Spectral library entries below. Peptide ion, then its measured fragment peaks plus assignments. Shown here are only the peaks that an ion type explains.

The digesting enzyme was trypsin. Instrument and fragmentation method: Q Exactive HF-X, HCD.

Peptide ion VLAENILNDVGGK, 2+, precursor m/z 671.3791
185.167, 100.0 = a2
213.163, 80.5 = b2
702.387, 68.5 = y7
1129.598, 60.5 = y11
929.517, 33.1 = y9
589.301, 31.6 = y6
261.159, 29.6 = y3
284.201, 22.7 = b3
1058.562, 21.9 = y10
147.115, 20.4 = y1
360.228, 20.3 = y4
129.104, 19.7 = y1-H2O
815.473, 17.3 = y8
315.134, 12.2 = int AEN
510.263, 10.9 = b5-NH3
428.219, 10.8 = int LAEN
475.258, 10.5 = y5
130.088, 9.8 = y1-NH3
527.289, 6.4 = b5
314.175, 6.0 = int LAE
640.374, 5.1 = b6
204.137, 5.1 = y2
413.246, 5.0 = b4
1242.681, 4.6 = y12
Match probability: 99%

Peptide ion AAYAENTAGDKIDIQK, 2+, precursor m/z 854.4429
136.077, 100.0 = immonium Y
306.149, 87.7 = b3
783.405, 58.1 = y14²⁺
987.560, 56.0 = y9
1202.654, 55.9 = y11
916.521, 55.3 = y8
701.871, 52.5 = y13²⁺
388.260, 45.6 = y3
1088.608, 44.8 = y10
147.115, 42.8 = y1
377.187, 42.5 = b4
275.175, 42.2 = y2
503.289, 41.9 = y4
845.932, 41.3 = precursor-NH3²⁺
1331.693, 39.5 = y12
1320.625, 34.3 = b13
258.147, 34.2 = y2-NH3
845.439, 31.4 = precursor-H2O²⁺
129.104, 28.1 = y1-H2O
744.469, 24.9 = y6
666.354, 23.9 = y12²⁺
1402.732, 22.6 = y13
235.111, 22.0 = int AY
1433.707, 21.4 = b14
506.229, 20.3 = b5
257.164, 19.5 = y2-H2O
130.088, 17.6 = y1-NH3
1205.599, 16.6 = b12
601.832, 16.2 = y11²⁺
721.321, 15.9 = b7
364.156, 15.7 = int YAE
616.374, 15.4 = y5
349.190, 14.6 = a4
774.898, 13.7 = y14-NH3²⁺
1185.620, 13.5 = y11-NH3
704.302, 12.3 = b7-NH3
859.500, 11.6 = y7
1314.679, 11.5 = y12-NH3
660.819, 11.2 = b13²⁺
242.153, 10.8 = int IQ
101.072, 10.4 = immonium Q
143.083, 9.8 = b2
693.354, 9.5 = y13-NH3²⁺
818.926, 9.2 = y15²⁺
435.193, 8.8 = int AYAE
478.234, 8.8 = a5
1313.693, 8.6 = y12-H2O
657.346, 8.0 = y12-H2O²⁺
620.275, 7.9 = b6
115.088, 7.7 = a2
964.416, 7.4 = b10
703.311, 6.9 = b7-H2O
792.355, 6.6 = b8
1184.639, 6.4 = y11-H2O
207.116, 6.0 = int AY-CO
201.091, 5.7 = int AE
315.133, 5.5 = int AEN
1385.715, 5.2 = y13-NH3
810.403, 4.9 = y15-NH3²⁺
Match probability: 99%

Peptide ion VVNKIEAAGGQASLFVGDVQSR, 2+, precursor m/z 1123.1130
1420.737, 100.0 = y14
554.372, 94.3 = b5
243.149, 82.0 = int NK
661.334, 74.3 = y6
489.284, 73.4 = y4
1491.778, 60.1 = y15
825.494, 58.2 = b8
683.418, 57.3 = b6
1691.847, 55.8 = y17
441.288, 49.9 = b4
1562.814, 49.4 = y16
754.453, 48.5 = b7
907.475, 45.2 = y8
1107.598, 38.9 = y10
1024.544, 38.8 = y20²⁺ isotope
1178.632, 36.7 = y11
760.405, 36.4 = y7
313.191, 32.8 = b3
1363.705, 32.4 = y13
536.360, 31.5 = b5-H2O
120.082, 28.5 = immonium F
390.212, 25.5 = y3
1024.042, 25.3 = y20²⁺
199.147, 20.5 = b2
967.014, 20.1 = y19²⁺
175.121, 17.5 = y1
1067.596, 17.2 = b11
262.154, 16.8 = y2
1020.561, 16.0 = y9
1584.895, 13.5 = b16
1306.688, 13.3 = y12
882.513, 13.2 = b9
1114.115, 13.0 = precursor-H2O²⁺
171.151, 12.5 = a2
1138.636, 11.4 = b12
1049.586, 10.9 = b11-H2O
604.313, 10.1 = y5
526.380, 10.1 = a5
1338.762, 9.5 = b14
342.216, 8.7 = int VNK
1756.944, 7.7 = b18
356.233, 7.4 = int NKI
424.258, 7.3 = b4-NH3
1225.667, 7.1 = b13
1289.656, 6.3 = y12-NH3
807.488, 4.7 = b8-H2O
1120.620, 4.5 = b12-H2O
Match probability: 99%

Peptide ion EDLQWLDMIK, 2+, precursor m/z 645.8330
805.437, 100.0 = y6
245.080, 64.9 = b2
506.271, 55.5 = y4
147.115, 53.0 = y1
619.357, 52.3 = y5
101.073, 51.4 = immonium Q
916.472, 39.6 = y7-NH3
260.201, 36.1 = y2
340.154, 34.3 = b3-H2O
130.088, 29.7 = y1-NH3
933.495, 26.1 = y7
242.153, 25.8 = int LQ
391.242, 25.2 = y3
227.069, 23.4 = b2-H2O
357.180, 21.1 = int DLQ
129.104, 20.8 = y1-H2O
201.126, 19.4 = int DL-CO
468.215, 19.0 = b4-H2O
415.203, 18.0 = int WLD
458.246, 17.3 = y7-H2O²⁺
1046.578, 15.7 = y8
360.163, 15.0 = int LDM
217.084, 14.3 = a2
654.295, 13.4 = b5-H2O
219.083, 10.5 = int DM-CO
102.057, 10.4 = a1
159.094, 9.6 = immonium W
358.166, 9.4 = b3
546.245, 8.8 = int WLDM
229.121, 8.3 = int DL
217.139, 7.5 = int MI-CO
247.078, 6.7 = int DM
486.231, 6.7 = b4
245.136, 6.5 = int MI
915.491, 6.3 = y7-H2O
104.054, 5.8 = immonium M
300.173, 5.2 = int WL
Match probability: 99%

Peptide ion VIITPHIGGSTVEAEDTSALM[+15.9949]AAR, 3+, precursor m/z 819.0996
185.167, 100.0 = a2
213.162, 91.7 = b2
951.467, 45.3 = y9
735.391, 42.5 = y7
577.321, 38.0 = y5
648.359, 36.6 = y6
836.437, 31.5 = y8
175.121, 30.9 = y1
1080.509, 27.4 = y10
464.233, 25.1 = y4
317.198, 23.6 = y3
671.396, 19.3 = y7-CH4SO
1151.557, 18.9 = y11
326.247, 17.9 = b3
1304.740, 16.5 = b13
246.159, 15.7 = y2
1015.496, 15.4 = y20²⁺ isotope
810.916, 14.8 = b16²⁺ isotope
201.089, 14.0 = int EA
102.056, 14.0 = immonium E
1058.612, 14.0 = b11-H2O
1076.627, 13.9 = b11
1280.599, 13.4 = y12
1175.695, 12.7 = b12
810.418, 11.4 = b16²⁺
772.438, 11.3 = y8-CH4SO
513.321, 11.1 = y5-CH4SO
653.372, 11.1 = b13²⁺ isotope
584.359, 10.5 = y6-CH4SO
217.085, 10.3 = int DT
1375.772, 10.2 = b14
801.420, 9.9 = b16-H2O²⁺
215.141, 9.9 = int IT
427.297, 9.8 = b4
652.875, 8.9 = b13²⁺
197.131, 8.6 = int IT-H2O
227.178, 8.3 = int II
173.094, 8.2 = int EA-CO
199.183, 7.9 = int II-CO
1113.550, 7.9 = y22-NH3²⁺
1087.553, 7.9 = y11-CH4SO
400.238, 7.7 = y4-CH4SO
1014.995, 7.5 = y20²⁺
579.337, 7.4 = b12-H2O²⁺
1216.604, 7.2 = y12-CH4SO
183.079, 7.1 = int EA-H2O
235.122, 7.0 = int PH
228.137, 6.9 = int IGG
933.460, 6.8 = y9-H2O
201.126, 6.5 = int TV
529.809, 6.4 = b11-H2O²⁺
Match probability: 99%